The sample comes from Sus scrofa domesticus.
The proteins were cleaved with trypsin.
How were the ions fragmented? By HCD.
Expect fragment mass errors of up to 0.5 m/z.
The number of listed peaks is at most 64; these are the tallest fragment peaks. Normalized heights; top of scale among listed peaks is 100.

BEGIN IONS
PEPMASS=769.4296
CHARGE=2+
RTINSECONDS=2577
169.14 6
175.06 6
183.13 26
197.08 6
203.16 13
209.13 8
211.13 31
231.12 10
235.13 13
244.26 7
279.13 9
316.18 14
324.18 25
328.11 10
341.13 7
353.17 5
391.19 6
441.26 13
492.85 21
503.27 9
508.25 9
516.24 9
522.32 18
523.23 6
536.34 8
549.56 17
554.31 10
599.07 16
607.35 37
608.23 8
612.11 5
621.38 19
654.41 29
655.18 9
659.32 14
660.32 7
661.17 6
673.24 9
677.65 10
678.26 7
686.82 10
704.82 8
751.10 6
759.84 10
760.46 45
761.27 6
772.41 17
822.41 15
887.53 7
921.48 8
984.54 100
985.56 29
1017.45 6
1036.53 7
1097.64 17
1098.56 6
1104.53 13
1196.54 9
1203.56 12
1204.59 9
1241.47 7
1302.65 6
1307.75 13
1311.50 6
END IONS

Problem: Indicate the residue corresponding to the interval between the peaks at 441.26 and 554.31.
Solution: The spacing comes out at 113.05. That corresponds to leucine or isoleucine (L/I), residue mass 113.08.

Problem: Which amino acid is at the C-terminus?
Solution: It is arginine (R).

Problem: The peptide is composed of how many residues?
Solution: Residue count: 13.

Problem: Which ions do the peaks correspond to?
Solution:
- y1, 175.06
- a2, 203.16
- b2, 231.12
- b3, 328.11
- b4, 441.26
- y8^2, 492.85
- y4, 522.32
- y4 iso1, 523.23
- b5-H2O, 536.34
- y9^2, 549.56
- b5, 554.31
- y11^2, 654.41
- y5, 659.32
- y5 iso1, 660.32
- precursor-H2O^2, 760.46
- y6, 772.41
- y7, 887.53
- y8, 984.54
- y8 iso1, 985.56
- y9, 1097.64
- y9 iso1, 1098.56
- y11, 1307.75

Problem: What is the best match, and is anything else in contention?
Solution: TEPILPDIHPLHR - very strong, 99%

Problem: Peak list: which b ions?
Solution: b2, b3, b4 and b5.

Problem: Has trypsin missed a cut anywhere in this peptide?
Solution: Missed cleavages: none.

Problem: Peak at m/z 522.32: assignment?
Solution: Ion: y4. m/z: 522.32. Corresponds to the last 4 residues (PLHR), charge 1+.